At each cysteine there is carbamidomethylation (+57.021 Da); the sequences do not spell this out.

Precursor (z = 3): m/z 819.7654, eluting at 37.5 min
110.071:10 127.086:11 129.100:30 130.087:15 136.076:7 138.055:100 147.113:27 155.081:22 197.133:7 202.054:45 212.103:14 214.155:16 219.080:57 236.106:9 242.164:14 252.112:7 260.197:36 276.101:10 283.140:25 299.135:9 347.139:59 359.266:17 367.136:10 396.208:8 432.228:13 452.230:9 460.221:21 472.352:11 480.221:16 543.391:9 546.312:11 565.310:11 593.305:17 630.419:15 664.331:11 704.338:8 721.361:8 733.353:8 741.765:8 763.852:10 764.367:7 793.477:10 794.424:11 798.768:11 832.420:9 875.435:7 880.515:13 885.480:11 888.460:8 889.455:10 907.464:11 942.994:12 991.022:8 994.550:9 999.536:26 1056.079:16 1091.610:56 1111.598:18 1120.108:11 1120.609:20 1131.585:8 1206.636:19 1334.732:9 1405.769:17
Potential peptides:
1. AM(ox)QIIDNHLAKDPNSYSALVLK, 99%
Bond coverage: 18 of 21
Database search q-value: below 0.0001
Order taken from the database: A1-M2, N7-L9
Marked peaks:
* 347.139 = b3
* 219.080 = b2
* 1091.610 = y10
* 260.197 = y2
* 147.113 = y1
* 999.536 = y18²⁺
* 283.140 = b3-CH4SO
* 155.081 = b2-CH4SO
* 460.221 = b4
* 1120.609 = y20²⁺ 13C
* 1206.636 = y11
* 1111.598 = y20-NH3²⁺
* 1405.769 = y13
* 359.266 = y3
* 1056.079 = y19²⁺
* 480.221 = int IDNH
* 630.419 = y6
* 130.087 = y1-NH3
* 212.103 = int PN
* 432.228 = a4
* 880.515 = y8
* 942.994 = y17²⁺
* 546.312 = y10²⁺
* 1120.108 = y20²⁺
* 885.480 = y16²⁺
* 472.352 = y4
* 276.101 = int M(ox)Q
* 367.136 = int DNH
* 110.071 = imm H
* 793.477 = y7
* 1334.732 = y12
* 994.550 = y9
* 543.391 = y5
* 299.135 = int PNS
* 991.022 = y18-NH3²⁺
* 875.435 = b8-CH4SO
* 136.076 = imm Y

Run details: Biological source: Prevotella intermedia ATCC 25611 = DSM 20706. Sample conditions: strain: ATCC 25611; medium: brain-heart infusion and tryptic soy broth with hemin, vitamin K and cysteine; time: 24 h growth. The proteins were cleaved with trypsin. Measured on Orbitrap Fusion Lumos.